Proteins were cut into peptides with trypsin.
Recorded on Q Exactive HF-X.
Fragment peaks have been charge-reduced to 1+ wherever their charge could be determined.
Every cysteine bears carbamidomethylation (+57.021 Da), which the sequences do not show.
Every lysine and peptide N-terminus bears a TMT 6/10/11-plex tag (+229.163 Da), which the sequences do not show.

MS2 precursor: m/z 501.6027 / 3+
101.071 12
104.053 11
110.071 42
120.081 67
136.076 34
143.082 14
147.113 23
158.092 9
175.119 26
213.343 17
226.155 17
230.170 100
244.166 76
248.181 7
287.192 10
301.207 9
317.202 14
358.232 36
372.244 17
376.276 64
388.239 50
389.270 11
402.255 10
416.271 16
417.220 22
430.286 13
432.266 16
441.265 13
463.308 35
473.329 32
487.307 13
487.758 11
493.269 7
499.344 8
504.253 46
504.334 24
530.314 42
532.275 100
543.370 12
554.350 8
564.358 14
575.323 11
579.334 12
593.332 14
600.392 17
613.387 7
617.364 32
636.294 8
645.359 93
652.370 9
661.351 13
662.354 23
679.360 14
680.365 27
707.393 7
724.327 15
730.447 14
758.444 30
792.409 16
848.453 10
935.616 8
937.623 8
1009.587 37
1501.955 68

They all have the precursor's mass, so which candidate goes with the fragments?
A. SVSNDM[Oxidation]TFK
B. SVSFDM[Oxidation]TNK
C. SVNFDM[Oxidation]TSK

Select C (SVNFDM[Oxidation]TSK).

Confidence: 99%
Matched peaks: imm M = 104.053, imm F = 120.081, tag ion = 230.170, b(1) = 317.202, y(1) = 376.276, b(2) = 416.271, y(2) = 463.308, b(3) = 530.314, y(3) = 564.358, b(5) = 792.409